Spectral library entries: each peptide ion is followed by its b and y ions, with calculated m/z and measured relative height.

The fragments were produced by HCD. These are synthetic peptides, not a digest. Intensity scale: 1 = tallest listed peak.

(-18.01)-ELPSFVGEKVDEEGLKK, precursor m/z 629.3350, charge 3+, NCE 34
147.113 <0.23> y1; 225.123 <0.07> b2; 275.208 <0.23> y2; 322.176 <0.08> b3; 352.203 <0.01> y6++;
388.292 <0.03> y3; 409.208 <0.08> b4; 409.716 <0.03> y7++; 445.313 <0.17> y4; 459.251 <0.05> y8++;
523.298 <0.19> y9++; 556.277 <0.02> b5; 574.356 <0.13> y5; 587.819 <0.05> y10++; 616.330 <0.72> y11++;
655.345 <0.02> b6; 665.864 <0.66> y12++; 703.398 <0.19> y6; 739.398 <0.60> y13++; 782.914 <1.00> y14++;
818.425 <0.44> y7; 831.441 <0.38> y15++; 917.494 <0.34> y8; 1045.589 <0.12> y9; 1174.631 <0.03> y10;
1231.653 <0.19> y11; 1330.721 <0.04> y12

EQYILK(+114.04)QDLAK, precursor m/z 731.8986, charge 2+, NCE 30
147.113 <0.11> y1; 218.150 <0.13> y2; 258.108 <0.48> b2; 331.234 <0.10> y3; 421.172 <0.29> b3;
446.261 <0.13> y4; 465.274 <0.09> y7++; 521.816 <0.05> y8++; 534.256 <0.07> b4; 574.320 <0.29> y5;
603.348 <0.10> y9++; 647.340 <0.03> b5; 667.377 <0.01> y10++; 816.457 <0.66> y6; 889.478 <0.03> b6;
929.541 <1.00> y7; 1042.625 <0.49> y8; 1205.689 <0.41> y9

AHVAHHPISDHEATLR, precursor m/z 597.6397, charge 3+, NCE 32
175.119 <0.16> y1; 209.103 <1.00> b2; 308.172 <0.41> b3; 327.167 <0.15> b6++; 363.698 <0.12> y6++;
460.288 <0.14> y4; 464.728 <0.10> y8++; 533.265 <0.13> b10++; 569.796 <0.62> y10++; 638.326 <0.21> y11++;
653.327 <0.24> b6; 706.855 <0.12> y12++; 726.389 <0.30> y6; 791.908 <0.59> y14++; 928.448 <0.39> y8;
1138.585 <0.90> y10

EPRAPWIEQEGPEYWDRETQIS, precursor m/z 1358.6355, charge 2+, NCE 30
383.204 <0.04> b3; 454.241 <0.03> b4; 733.384 <0.30> y6; 848.411 <0.01> y7; 850.457 <0.03> b7;
979.500 <0.06> b8; 1034.490 <0.01> y8; 1070.498 <0.01> b17++; 1107.558 <0.03> b9; 1135.019 <0.02> b18++;
1185.543 <0.02> b19++; 1197.553 <0.08> y9; 1236.601 <0.08> b10; 1245.588 <0.07> y20++; 1249.572 <0.02> b20++;
1294.114 <1.00> y21++; 1306.114 <0.04> b21++; 1423.649 <0.02> y11; 1480.670 <0.08> y12; 1519.718 <0.02> b13;
1737.771 <0.02> y14; 1983.887 <0.02> b16

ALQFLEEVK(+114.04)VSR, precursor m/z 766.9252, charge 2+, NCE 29
175.119 <0.07> y1; 185.128 <0.18> b2; 262.151 <0.15> y2; 313.187 <0.50> b3; 361.219 <0.16> y3;
460.255 <0.24> b4; 537.301 <0.03> y8++; 573.340 <0.08> b5; 603.357 <0.30> y4; 610.835 <0.05> y9++;
674.865 <0.08> y10++; 702.426 <0.26> y5; 731.407 <0.03> y11++; 831.468 <0.45> y6; 930.493 <0.02> b8;
960.511 <1.00> y7; 1073.595 <0.77> y8; 1220.663 <0.70> y9; 1271.699 <0.01> b10; 1348.722 <0.10> y10

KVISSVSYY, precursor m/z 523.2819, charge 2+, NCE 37
182.081 <1.00> y1; 228.171 <0.05> b2; 341.255 <0.16> b3; 345.145 <0.25> y2; 428.287 <0.07> b4;
515.319 <0.20> b5; 614.387 <0.15> b6; 701.419 <0.21> b7; 864.483 <0.04> b8

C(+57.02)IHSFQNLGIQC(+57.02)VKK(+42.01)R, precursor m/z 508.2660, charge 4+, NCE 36
175.119 <0.29> y1; 345.224 <0.19> y2; 366.713 <0.07> y5++; 387.174 <0.04> b6++; 411.181 <0.31> b3;
430.742 <0.26> y6++; 473.319 <0.37> y3; 487.284 <0.21> y7++; 498.213 <0.23> b4; 515.795 <1.00> y8++;
572.388 <0.25> y4; 645.281 <0.13> b5; 732.419 <0.74> y5; 773.340 <0.22> b6; 860.477 <0.50> y6;
887.383 <0.24> b7; 1030.583 <0.06> y8

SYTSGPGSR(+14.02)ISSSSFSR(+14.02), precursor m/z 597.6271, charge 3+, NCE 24
251.103 <0.18> b2; 352.150 <0.07> b3; 496.204 <0.02> b5; 597.299 <0.56> y5; 597.791 <0.15> b12++;
599.812 <0.02> y11++; 648.339 <0.38> y12++; 676.849 <0.45> y13++; 684.331 <0.01> y6; 720.365 <0.53> y14++;
770.889 <1.00> y15++

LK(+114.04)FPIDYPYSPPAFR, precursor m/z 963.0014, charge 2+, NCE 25
175.119 <0.03> y1; 322.187 <0.01> y2; 356.229 <0.30> b2; 419.216 <0.02> y7++; 467.743 <0.01> y8++;
490.277 <0.04> y4; 503.298 <0.76> b3; 587.330 <0.36> y5; 600.350 <0.02> b4; 674.362 <0.09> y6;
711.856 <0.09> y12++; 713.434 <0.08> b5; 785.390 <0.50> y13++; 828.461 <0.12> b6; 837.425 <0.03> y7;
906.459 <0.11> y14++; 934.478 <0.55> y8; 991.525 <0.24> b7; 1088.578 <0.01> b8; 1097.542 <0.33> y9;
1212.568 <0.21> y10; 1251.641 <0.04> b9; 1325.652 <0.03> y11; 1338.673 <0.14> b10; 1422.705 <1.00> y12;
1569.774 <0.42> y13

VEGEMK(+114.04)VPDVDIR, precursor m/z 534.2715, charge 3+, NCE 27
175.119 <0.02> y1; 229.118 <0.19> b2; 286.140 <0.02> b3; 288.203 <0.24> y2; 357.693 <0.33> y6++;
394.684 <0.03> b6++; 403.230 <0.04> y3; 415.182 <0.05> b4; 444.218 <0.02> b7++; 502.298 <0.10> y4;
528.296 <0.02> y8++; 546.223 <0.03> b5; 593.816 <0.06> y9++; 617.325 <0.09> y5; 658.337 <0.01> y10++;
686.848 <0.08> y11++; 714.378 <1.00> y6; 751.369 <0.04> y12++; 788.361 <0.15> b6; 813.446 <0.13> y7;
887.429 <0.10> b7; 1055.584 <0.02> y8

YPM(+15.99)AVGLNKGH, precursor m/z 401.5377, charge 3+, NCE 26
156.077 <0.21> y1; 213.098 <0.13> y2; 228.122 <0.05> y4++; 261.123 <0.05> b2; 284.664 <0.03> y5++;
313.174 <0.08> y6++; 341.193 <0.10> y3; 362.709 <0.04> y7++; 398.227 <0.09> y8++; 408.159 <0.03> b3;
455.236 <0.26> y4; 471.745 <0.23> y9++; 479.196 <0.08> b4; 520.271 <1.00> y10++; 568.320 <0.05> y5;
578.264 <0.01> b5; 625.342 <0.29> y6; 635.286 <0.14> b6; 724.410 <0.08> y7; 795.447 <0.12> y8;
942.483 <0.01> y9

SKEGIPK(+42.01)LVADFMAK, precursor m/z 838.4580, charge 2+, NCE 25
147.113 <0.04> y1; 216.134 <0.08> b2; 218.150 <0.04> y2; 345.177 <0.05> b3; 349.190 <0.02> y3;
402.198 <0.01> b4; 496.259 <0.07> y4; 515.282 <0.47> b5; 581.320 <0.11> y10++; 682.323 <0.06> y6;
765.405 <0.02> b14++; 781.391 <0.06> y7; 782.441 <0.02> b7; 894.475 <0.05> y8; 895.525 <0.02> b8;
994.593 <0.02> b9; 1064.581 <0.02> y9; 1065.630 <0.01> b10; 1161.634 <1.00> y10; 1180.657 <0.07> b11;
1327.726 <0.01> b12; 1331.739 <0.09> y12; 1458.766 <0.01> b13; 1460.782 <0.06> y13; 1529.803 <0.02> b14